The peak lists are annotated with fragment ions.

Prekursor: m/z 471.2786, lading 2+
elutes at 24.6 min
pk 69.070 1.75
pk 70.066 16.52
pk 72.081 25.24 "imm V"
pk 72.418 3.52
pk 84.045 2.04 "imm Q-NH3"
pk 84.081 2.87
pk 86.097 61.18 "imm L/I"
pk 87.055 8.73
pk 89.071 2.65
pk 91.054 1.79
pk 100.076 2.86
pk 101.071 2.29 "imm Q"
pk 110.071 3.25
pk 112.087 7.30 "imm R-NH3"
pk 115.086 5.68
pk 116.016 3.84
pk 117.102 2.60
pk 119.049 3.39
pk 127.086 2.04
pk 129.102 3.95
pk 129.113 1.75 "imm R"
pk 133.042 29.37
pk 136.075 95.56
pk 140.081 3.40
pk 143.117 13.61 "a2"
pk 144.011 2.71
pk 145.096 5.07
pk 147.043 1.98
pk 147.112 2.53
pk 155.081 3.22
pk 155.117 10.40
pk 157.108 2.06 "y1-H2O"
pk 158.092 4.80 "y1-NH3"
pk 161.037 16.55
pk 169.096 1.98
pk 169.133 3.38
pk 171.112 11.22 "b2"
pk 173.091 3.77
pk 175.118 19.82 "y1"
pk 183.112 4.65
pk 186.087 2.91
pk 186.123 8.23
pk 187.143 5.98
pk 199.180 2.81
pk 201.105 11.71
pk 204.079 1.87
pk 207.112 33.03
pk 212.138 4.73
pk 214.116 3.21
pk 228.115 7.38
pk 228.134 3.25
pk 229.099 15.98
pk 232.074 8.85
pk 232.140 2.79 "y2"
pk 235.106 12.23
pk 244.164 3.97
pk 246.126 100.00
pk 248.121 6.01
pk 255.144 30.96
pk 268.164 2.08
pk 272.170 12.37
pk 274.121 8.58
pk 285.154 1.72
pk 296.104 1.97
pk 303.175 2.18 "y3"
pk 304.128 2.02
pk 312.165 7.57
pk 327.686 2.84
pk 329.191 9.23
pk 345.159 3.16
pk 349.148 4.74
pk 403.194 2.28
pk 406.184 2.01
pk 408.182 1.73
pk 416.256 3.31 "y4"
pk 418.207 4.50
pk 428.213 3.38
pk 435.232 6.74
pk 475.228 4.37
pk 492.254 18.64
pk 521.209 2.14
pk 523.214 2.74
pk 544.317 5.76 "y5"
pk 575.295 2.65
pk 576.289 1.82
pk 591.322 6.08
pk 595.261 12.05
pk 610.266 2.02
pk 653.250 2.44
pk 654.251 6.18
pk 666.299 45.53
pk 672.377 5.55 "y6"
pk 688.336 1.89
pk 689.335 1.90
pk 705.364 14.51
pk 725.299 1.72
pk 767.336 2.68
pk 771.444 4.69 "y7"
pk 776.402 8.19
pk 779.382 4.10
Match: AVVQQLAGR [99%]
Elemental formula: C40H72N14O12
Error: -2.9 ppm
From protein: Aklaviketone reductase (NITMOv2_2254, A0A0K2GCI7)
Residues: 15-23
Order taken from the database: A1-V2

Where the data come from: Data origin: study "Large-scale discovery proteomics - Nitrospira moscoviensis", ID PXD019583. In terms of species, the sample is from Nitrospira moscoviensis. Experimental condition: run type: fraction series; strain: M-1; genome: NZ_CP011801.1; material: cells; medium: NOB mineral salts medium with nitrite; setting: membrane bioreactor, steady state; extract: soluble protein fraction, high pH reversed-phase fractionated; fraction: high pH fraction 3. Digestion: trypsin. The mass spectrometer used for acquisition was Q Exactive.